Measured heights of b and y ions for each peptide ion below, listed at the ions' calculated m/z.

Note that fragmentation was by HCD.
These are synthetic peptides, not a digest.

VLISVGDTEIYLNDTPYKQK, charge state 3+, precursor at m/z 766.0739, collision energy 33
(147.11, 9) [y1]  (213.16, 100) [b2]  (275.17, 12) [y2]  (326.24, 7) [b3]  (403.27, 12) [y3]  (413.28, 8) [b4]  (497.25, 2) [y8(2+)]  (553.80, 2) [y9(2+)]  (566.33, 3) [y4]  (635.33, 6) [y10(2+)]
(663.38, 45) [y5]  (691.87, 5) [y11(2+)]  (756.39, 3) [y12(2+)]  (764.43, 26) [y6]  (806.91, 8) [y13(2+)]  (864.43, 6) [y14(2+)]  (879.46, 11) [y7]  (892.94, 24) [y15(2+)]  (942.47, 16) [y16(2+)]  (985.99, 22) [y17(2+)]
(993.50, 30) [y8]  (1042.53, 12) [y18(2+)]  (1099.07, 2) [y19(2+)]  (1106.58, 27) [y9]  (1269.65, 46) [y10]  (1382.73, 15) [y11]  (1511.77, 6) [y12]  (1784.87, 4) [y15]

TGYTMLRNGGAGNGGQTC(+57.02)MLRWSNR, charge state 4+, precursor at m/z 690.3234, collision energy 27
(159.08, 12) [b2]  (175.12, 9) [y1]  (322.14, 13) [b3]  (423.19, 4) [b4]  (561.77, 5) [y8(2+)]  (561.77, 5) [b11(2+)]  (612.29, 6) [y9(2+)]  (676.32, 7) [y10(2+)]  (697.99, 12) [y19(3+)]  (704.83, 5) [y11(2+)]
(733.34, 24) [y12(2+)]  (735.69, 23) [y20(3+)]  (779.37, 42) [y21(3+)]  (790.36, 11) [y13(2+)]  (813.05, 100) [y22(3+)]  (818.88, 24) [y14(2+)]  (818.88, 24) [b17(2+)]  (854.39, 7) [y15(2+)]  (862.06, 9) [b24(3+)]  (867.41, 32) [y23(3+)]
(882.90, 8) [y16(2+)]  (886.41, 22) [y24(3+)]  (937.46, 4) [b8]

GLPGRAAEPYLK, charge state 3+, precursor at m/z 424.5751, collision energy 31
(147.11, 33) [y1]  (171.11, 18) [b2]  (260.20, 22) [y2]  (260.66, 7) [y4(2+)]  (312.18, 1) [b7(2+)]  (423.26, 5) [y3]  (474.27, 1) [y8(2+)]  (502.78, 22) [y9(2+)]  (520.31, 24) [y4]  (551.31, 100) [y10(2+)]
(649.36, 1) [y5]  (720.39, 1) [y6]  (791.43, 1) [y7]

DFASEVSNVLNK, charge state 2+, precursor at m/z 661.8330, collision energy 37
(147.11, 63) [y1]  (261.16, 32) [y2]  (263.10, 100) [b2]  (334.14, 26) [b3]  (374.24, 34) [y3]  (473.31, 8) [y4]  (674.38, 26) [y6]  (773.45, 28) [y7]  (902.49, 7) [y8]  (989.53, 25) [y9]
(1060.56, 12) [y10]

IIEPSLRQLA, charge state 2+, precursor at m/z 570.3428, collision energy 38
(203.14, 2) [y2]  (227.18, 41) [b2]  (331.20, 1) [y3]  (344.21, 1) [y6(2+)]  (356.22, 3) [b3]  (392.74, 15) [y7(2+)]  (487.30, 5) [y4]  (540.30, 1) [b5]  (600.38, 5) [y5]  (653.39, 1) [b6]
(687.41, 14) [y6]  (784.47, 100) [y7]  (809.49, 1) [b7]  (913.51, 39) [y8]  (937.55, 1) [b8]  (1026.59, 6) [y9]

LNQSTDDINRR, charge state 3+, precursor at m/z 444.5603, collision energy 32
(175.12, 16) [y1]  (223.14, 2) [y3(2+)]  (228.13, 14) [b2]  (279.68, 42) [y4(2+)]  (331.22, 1) [y2]  (337.19, 45) [y5(2+)]  (356.19, 1) [b3]  (394.70, 13) [y6(2+)]  (445.23, 28) [y7(2+)]  (488.74, 67) [y8(2+)]
(552.77, 41) [y9(2+)]  (558.35, 7) [y4]  (609.79, 100) [y10(2+)]  (673.37, 5) [y5]  (788.40, 1) [y6]  (889.45, 1) [y7]  (976.48, 1) [y8]